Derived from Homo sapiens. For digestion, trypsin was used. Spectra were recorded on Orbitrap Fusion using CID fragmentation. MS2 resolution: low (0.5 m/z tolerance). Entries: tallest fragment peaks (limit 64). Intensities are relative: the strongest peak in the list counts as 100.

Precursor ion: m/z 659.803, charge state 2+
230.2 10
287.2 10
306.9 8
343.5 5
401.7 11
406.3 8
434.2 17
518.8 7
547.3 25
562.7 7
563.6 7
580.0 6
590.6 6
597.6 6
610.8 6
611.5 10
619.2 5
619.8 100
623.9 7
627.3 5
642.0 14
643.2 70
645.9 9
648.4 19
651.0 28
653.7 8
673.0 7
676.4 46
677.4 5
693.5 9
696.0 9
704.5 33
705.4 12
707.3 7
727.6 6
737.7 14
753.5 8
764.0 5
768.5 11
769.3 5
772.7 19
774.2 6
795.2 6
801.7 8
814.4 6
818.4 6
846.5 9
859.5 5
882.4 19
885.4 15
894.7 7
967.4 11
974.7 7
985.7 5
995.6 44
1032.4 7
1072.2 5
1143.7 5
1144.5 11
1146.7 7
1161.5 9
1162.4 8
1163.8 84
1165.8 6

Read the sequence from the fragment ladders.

Precursor: m/z 659.803; charge: 2+; neutral mass: 1317.591 Da.

Beginning at water plus a proton (19.018), read the y ions from the C-terminus:
y? 643.2: +624.2 = a gap, not read here
y? 885.4: +242.2 = a gap (could be E + L/I, or N + Q, in either order)
y? 1032.4: +147.0 = F
From: last y ion; to: whole peptide (MH+); difference: 286.2 = G with the terminal +229.16

For the b series, read from the N-terminus and start from a proton (1.007):
b1 287.2: +286.2 = G with the terminal +229.16
b2 434.2: +147.0 = F
b3 547.3: +113.1 = L/I
b4 676.4: +129.1 = E
b6 882.4: +206.0 = a gap (could be C(+45.99) + G, in either order)
b7 995.6: +113.2 = L/I
b8 1144.5: +148.9 = C(+45.99)
The gap from the last b ion to the whole peptide (MH+, less water) is 156.1, which corresponds to R

Together the steps give (tmt)-GFLE(206.0 Da)LC(mmts)R, with each open stretch written as its mass. Leu and Ile weigh the same, so both are written L.

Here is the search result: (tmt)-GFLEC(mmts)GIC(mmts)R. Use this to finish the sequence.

C(mmts)G accounts for the 206.0 gap (calc. 206.018).
Its calculated mass is 1317.590 Da, and the precursor gives 1317.591.

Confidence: 0.99
Fragment ions:
287.2,b1
406.3,a2
434.2,b2
547.3,b3
643.2,y5
651.0,p-18^2+
676.4,b4
677.4,b4 13C
882.4,b6
885.4,y7
995.6,b7
1032.4,y8
1144.5,b8